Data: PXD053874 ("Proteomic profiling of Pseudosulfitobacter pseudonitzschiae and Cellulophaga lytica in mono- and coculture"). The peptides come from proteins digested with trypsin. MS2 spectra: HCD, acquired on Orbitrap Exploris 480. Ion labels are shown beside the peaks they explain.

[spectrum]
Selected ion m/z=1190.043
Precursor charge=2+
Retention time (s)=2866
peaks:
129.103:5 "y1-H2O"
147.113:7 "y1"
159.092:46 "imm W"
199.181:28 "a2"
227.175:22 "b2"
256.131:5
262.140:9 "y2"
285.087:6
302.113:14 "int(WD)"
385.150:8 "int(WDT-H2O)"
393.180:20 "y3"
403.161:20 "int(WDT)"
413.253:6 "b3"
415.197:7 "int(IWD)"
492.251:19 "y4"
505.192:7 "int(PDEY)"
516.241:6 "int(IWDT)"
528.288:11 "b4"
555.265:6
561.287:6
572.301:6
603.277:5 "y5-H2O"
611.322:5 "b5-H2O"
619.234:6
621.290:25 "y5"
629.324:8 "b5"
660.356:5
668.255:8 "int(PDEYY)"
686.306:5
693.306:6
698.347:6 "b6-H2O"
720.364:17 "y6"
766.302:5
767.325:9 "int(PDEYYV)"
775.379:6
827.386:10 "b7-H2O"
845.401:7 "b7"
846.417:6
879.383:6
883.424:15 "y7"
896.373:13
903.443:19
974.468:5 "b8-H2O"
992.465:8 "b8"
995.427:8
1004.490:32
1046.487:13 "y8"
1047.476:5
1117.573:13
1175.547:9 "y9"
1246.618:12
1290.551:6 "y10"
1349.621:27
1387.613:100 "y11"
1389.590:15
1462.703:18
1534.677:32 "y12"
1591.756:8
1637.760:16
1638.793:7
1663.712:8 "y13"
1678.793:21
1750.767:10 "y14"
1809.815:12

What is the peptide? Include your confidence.
LIWDTSEFPDEYYVEVMDK
Estimated confidence: 99%

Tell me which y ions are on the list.
y1, y2, y3, y4, y5, y6, y7, y8, y9, y10, y11, y12, y13 and y14.